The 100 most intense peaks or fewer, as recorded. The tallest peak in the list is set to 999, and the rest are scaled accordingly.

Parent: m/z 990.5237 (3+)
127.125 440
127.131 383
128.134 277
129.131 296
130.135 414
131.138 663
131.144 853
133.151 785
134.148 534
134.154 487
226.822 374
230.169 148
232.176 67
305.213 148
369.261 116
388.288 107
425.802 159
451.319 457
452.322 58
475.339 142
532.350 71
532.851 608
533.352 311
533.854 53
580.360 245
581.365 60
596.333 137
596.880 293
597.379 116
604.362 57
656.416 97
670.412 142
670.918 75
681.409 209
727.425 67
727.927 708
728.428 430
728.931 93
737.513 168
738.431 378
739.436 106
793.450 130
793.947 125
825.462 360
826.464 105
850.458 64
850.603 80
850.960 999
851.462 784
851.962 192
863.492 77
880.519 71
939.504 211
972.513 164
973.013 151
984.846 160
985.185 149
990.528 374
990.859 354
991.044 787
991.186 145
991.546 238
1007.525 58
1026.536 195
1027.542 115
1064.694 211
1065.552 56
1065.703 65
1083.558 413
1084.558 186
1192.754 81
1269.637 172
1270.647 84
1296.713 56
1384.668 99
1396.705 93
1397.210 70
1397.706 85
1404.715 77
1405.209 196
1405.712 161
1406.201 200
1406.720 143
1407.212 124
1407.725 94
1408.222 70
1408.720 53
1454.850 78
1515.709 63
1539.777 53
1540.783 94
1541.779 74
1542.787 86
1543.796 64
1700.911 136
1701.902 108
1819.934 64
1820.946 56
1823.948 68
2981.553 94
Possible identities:
  [TMTpro]-K[TMTpro]LVDQFDMDWGSNSGTEK[TMTpro]: secure, 99%
Modifications: a TMTpro tag on the N-terminus, a TMTpro tag on K1 and a TMTpro tag on K18
Chemical formula: C112[13C]21H208N26[15N]6O41S
Monoisotopic mass: 2968.5422 Da
Share of listed intensity explained: 75%
Bond coverage: 17 of 17
Protein: diguanylate cyclase (Bd1434, Q6MN29)
Location: 46-63
Observed mass: 2968.549 Da
Residues whose order the peaks leave open: none
Ions assigned:
451.319	y1
580.360	y2
681.409	y3
738.431	y4
825.462	y5
939.504	y6
1026.536	y7
1083.558	y8
1269.637	y9
1384.668	y10
1515.709	y11
737.513	b1
369.261	b1(2+)
850.603	b2
425.802	b2(2+)
475.339	b3(2+)
1064.694	b4
532.851	b4(2+)
1192.754	b5
596.880	b5(2+)
670.412	b6(2+)
1454.850	b7
727.927	b7(2+)
793.450	b8(2+)
1700.911	b9
850.960	b9(2+)
972.513	b11(2+)
1065.552	y8-H2O
984.846	prec-NH3(3+)
305.213	whole tag
127.125	reporter
127.131	reporter
128.134	reporter
129.131	reporter
130.135	reporter
131.138	reporter
131.144	reporter
133.151	reporter
134.148	reporter
134.154	reporter
452.322	y1 isotope
533.352	b4(2+) isotope
533.854	b4(2+) 2nd isotope
581.365	y2 isotope
597.379	b5(2+) isotope
670.918	b6(2+) isotope
728.428	b7(2+) isotope
728.931	b7(2+) 2nd isotope
739.436	y4 isotope
793.947	b8(2+) isotope
826.464	y5 isotope
851.462	b9(2+) isotope
851.962	b9(2+) 2nd isotope
973.013	b11(2+) isotope
985.185	prec-NH3(3+) isotope
1027.542	y7 isotope
1065.703	b4 isotope
1084.558	y8 isotope
1270.647	y9 isotope
1701.902	b9 isotope

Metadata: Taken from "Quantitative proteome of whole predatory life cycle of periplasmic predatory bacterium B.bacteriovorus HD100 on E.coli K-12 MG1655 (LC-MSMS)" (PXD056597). This sample is of Bdellovibrio bacteriovorus HD100 origin. Sample details: strain: HD100 and K-12 MG1655; material: cell pellet; genotype: wild type; medium: Ca/HEPES buffer. Digestion: trypsin. Mass spectrometer used: Orbitrap Fusion Lumos.